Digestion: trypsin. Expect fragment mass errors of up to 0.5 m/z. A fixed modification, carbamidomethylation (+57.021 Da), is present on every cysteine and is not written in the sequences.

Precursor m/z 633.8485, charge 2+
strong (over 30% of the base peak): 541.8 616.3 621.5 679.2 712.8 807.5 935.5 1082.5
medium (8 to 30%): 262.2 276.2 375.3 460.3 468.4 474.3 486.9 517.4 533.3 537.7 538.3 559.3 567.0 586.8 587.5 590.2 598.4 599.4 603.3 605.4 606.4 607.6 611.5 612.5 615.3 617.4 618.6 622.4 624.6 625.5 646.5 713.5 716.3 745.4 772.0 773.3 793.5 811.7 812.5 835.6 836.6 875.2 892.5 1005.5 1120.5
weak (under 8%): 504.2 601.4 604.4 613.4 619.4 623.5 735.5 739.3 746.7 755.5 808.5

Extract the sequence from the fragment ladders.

From precursor m/z 633.8485 and charge 2+, the neutral mass comes to 1265.682 Da.

y series, read from the C-terminus, starting from water plus a proton (19.018):
y2 262.2: +243.2 = a gap that may be D + K/Q, or E + N, or G + W, or R + S (this step gives no order)
y3 375.3: +113.1 = L/I
y4 474.3: +99.0 = V
y5 621.5: +147.2 = F
y6 807.5: +186.0 = W
y7 935.5: +128.0 = K/Q
y8 1082.5: +147.0 = F
Final y -> MH+: 184.2 = a gap that may be A + L/I, or P + S (this step gives no order)

b ladder from the N-terminus, baseline proton = 1.007:
b(n) 460.3: +459.3 = residues left unassigned
b(n) 646.5: +186.2 = W
b(n) 793.5: +147.0 = F
b(n) 892.5: +99.0 = V
b(n) 1005.5: +113.0 = L/I
b(n) 1120.5: +115.0 = D
Step from the last b ion to MH+ less water: 128.2 = K/Q

These singly charged ions give only part of the sequence: {184.2}F(K/Q)WFVLD(K/Q). Leu and Ile weigh the same, so both are written L.

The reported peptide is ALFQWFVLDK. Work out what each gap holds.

The gap of 184.2 is AL, calculated 184.121.
Total: 1265.681 Da calculated, 1265.682 Da from the precursor.

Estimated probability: 0.99
Fragment ions:
  262.2 y2
  375.3 y3
  474.3 y4
  621.5 y5
  807.5 y6
  935.5 y7
  468.4 y7^2
  1082.5 y8
  541.8 y8^2
  598.4 y9^2
  460.3 b4
  646.5 b5
  793.5 b6
  892.5 b7
  1005.5 b8
  1120.5 b9
  603.3 y5-18
  622.4 y5 13C
  808.5 y6 13C